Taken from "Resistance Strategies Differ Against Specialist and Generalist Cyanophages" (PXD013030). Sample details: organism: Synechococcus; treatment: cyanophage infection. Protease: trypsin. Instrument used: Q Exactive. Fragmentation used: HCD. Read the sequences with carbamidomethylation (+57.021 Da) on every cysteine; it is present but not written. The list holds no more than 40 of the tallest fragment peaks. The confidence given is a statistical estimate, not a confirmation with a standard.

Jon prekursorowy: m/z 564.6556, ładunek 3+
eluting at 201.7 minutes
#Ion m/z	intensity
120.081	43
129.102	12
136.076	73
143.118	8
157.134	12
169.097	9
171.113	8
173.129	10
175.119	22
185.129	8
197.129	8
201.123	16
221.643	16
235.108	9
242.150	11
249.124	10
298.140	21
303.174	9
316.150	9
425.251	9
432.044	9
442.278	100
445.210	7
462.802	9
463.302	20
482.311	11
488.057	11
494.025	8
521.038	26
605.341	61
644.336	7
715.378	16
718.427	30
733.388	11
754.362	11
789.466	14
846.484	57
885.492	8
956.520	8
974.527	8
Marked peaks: none made
Call: no confident match
Precursor neutral mass: 1690.945 Da